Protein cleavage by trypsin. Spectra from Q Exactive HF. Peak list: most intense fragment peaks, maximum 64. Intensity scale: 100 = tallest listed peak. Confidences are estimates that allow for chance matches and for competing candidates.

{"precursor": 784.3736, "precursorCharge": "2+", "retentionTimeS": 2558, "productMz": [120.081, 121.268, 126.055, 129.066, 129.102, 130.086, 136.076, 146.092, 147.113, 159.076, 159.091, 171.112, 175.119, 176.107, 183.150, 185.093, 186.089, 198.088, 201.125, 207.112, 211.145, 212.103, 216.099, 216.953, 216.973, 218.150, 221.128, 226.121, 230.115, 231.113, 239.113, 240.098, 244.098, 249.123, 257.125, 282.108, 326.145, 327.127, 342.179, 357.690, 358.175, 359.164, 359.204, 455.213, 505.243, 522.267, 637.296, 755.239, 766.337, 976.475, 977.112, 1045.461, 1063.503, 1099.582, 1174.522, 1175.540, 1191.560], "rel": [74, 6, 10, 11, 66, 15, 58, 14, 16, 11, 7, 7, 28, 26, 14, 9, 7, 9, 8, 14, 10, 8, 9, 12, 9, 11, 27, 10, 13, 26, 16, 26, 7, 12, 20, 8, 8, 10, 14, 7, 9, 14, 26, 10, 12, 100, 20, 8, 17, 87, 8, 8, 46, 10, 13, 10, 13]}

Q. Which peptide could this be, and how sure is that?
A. FTQQSPLEDYPSR
How sure: high, 99%
Competing matches: nothing close

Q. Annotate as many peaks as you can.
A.
- imm. F, 120.081
- imm. Y, 136.076
- y1, 175.119
- int PL-CO, 183.150
- int SP, 185.093
- int QS-H2O, 198.088
- int PL, 211.145
- int TQ-H2O, 212.103
- int QS, 216.099
- a2, 221.128
- int TQ, 230.115
- b2-H2O, 231.113
- b2, 249.123
- int QQ, 257.125
- y3-NH3, 342.179
- int TQQ, 358.175
- y3, 359.204
- int PLED, 455.213
- b4, 505.243
- y4, 522.267
- y5, 637.296
- y6, 766.337
- y8, 976.475
- y9, 1063.503
- y10, 1191.560

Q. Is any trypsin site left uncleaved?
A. No missed cleavages.

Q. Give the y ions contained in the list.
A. y1, y3, y4, y5, y6, y8, y9 and y10.

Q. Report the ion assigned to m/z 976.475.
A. The ion y8 gives the peak at m/z 976.475; it corresponds to the last 8 residues (PLEDYPSR), charge 1+.